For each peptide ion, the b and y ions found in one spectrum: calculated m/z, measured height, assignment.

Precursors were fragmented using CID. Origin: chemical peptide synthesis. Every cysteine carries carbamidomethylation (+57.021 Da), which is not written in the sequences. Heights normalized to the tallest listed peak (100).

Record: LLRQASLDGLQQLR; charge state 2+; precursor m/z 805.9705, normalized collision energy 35
383.277;5 b3
415.230;2 y7(2+)
416.262;2 y3
511.335;2 b4
544.320;3 y4
582.372;2 b5
598.343;1 b11(2+)
657.404;1 y5
692.886;4 y12(2+)
714.426;100 y6
749.428;3 y13(2+)
782.488;5 b7
829.453;6 y7
897.515;90 b8
942.537;2 y8
954.537;1 b9
1029.569;5 y9
1067.621;5 b10
1100.606;5 y10
1195.679;4 b11
1228.664;7 y11
1323.738;2 b12
1436.822;4 b13

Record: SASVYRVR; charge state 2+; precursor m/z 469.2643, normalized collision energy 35
159.076;44 b2
175.119;73 y1
246.108;27 b3
274.187;24 y2
297.180;11 y4(2+)
332.674;3 b6(2+)
345.177;5 b4
346.714;18 y5(2+)
382.208;17 b7(2+)
390.230;86 y6(2+)
425.748;27 y7(2+)
430.288;20 y3
508.240;3 b5
593.352;45 y4
664.341;55 b6
692.420;11 y5
763.410;100 b7
779.452;20 y6

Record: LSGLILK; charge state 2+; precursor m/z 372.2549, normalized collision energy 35
147.113;5 y1
201.123;39 b2
258.145;2 b3
260.197;5 y2
484.313;4 b5
486.365;1 y4
543.386;100 y5
597.397;5 b6
630.419;64 y6